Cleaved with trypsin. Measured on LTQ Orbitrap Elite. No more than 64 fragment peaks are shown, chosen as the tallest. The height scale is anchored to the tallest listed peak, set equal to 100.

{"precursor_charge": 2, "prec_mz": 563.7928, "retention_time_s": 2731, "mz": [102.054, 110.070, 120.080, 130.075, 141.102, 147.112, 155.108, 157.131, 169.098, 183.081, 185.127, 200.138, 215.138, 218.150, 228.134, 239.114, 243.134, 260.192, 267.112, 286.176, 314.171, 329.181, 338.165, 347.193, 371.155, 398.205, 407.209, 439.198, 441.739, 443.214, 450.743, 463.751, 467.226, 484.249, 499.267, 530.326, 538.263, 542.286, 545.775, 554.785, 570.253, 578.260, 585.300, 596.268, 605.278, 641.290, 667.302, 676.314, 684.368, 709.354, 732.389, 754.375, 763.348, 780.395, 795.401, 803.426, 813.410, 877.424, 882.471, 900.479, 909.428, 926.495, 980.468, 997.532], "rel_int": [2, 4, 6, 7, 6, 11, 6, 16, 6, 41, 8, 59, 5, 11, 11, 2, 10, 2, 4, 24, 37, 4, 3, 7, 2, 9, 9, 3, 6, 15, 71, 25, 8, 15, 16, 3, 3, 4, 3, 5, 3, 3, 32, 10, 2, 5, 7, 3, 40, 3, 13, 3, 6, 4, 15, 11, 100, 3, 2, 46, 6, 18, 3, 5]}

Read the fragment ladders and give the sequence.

The precursor m/z of 563.7928 at charge 2+ translates to a neutral mass of 1125.571 Da.

Reading the y ions from the C-terminus, with water plus a proton (19.018) as the start:
y1 147.112: +128.094 = K
y2 218.150: +71.038 = A
y3 347.193: +129.043 = E
y4 484.249: +137.056 = H
y5 585.300: +101.051 = T
y6 684.368: +99.068 = V
y7 813.410: +129.042 = E
y8 926.495: +113.085 = L/I
y9 997.532: +71.037 = A
Last y ion to MH+: 129.05 = tentatively E

b-ion ladder, read starting at the N-terminus, from a single proton (1.007):
b(n) 314.171: +313.164 = unidentified residues
b(n) 443.214: +129.043 = E
b(n) 542.286: +99.072 = V
b(n) 780.395: +238.109 = possibly H + T
b(n) 909.428: +129.033 = E
b(n) 980.468: +71.040 = A
From the final b ion to the whole peptide (MH+ minus water): 128.10 = K

These singly charged ions give only part of the sequence: [129.05]ALEVTHEAK. Each L may be isoleucine.

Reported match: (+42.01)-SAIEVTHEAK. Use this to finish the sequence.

(+42.01)-S accounts for the 129.05 gap (calc. 129.043).
Whole peptide: calculated 1125.567 Da, measured 1125.571.

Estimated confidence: very strong, 99%
Interpreted peaks:
102.05 → a1
110.07 → H immonium
147.11 → y1
185.13 → int(AI)
200.14 → y2-H2O
215.14 → int(IE-CO)
218.15 → y2
239.11 → int(TH)
243.13 → int(IE)
286.18 → a3
314.17 → b3
329.18 → y3-H2O
347.19 → y3
398.21 → y7-H2O++
407.21 → y7++
443.21 → b4
463.75 → y8++
467.23 → y4-NH3
484.25 → y4
499.27 → y9++
542.29 → b5
554.79 → precursor-H2O++
585.30 → y5
684.37 → y6
780.40 → b7
795.40 → y7-H2O
813.41 → y7
909.43 → b8
926.50 → y8
980.47 → b9
997.53 → y9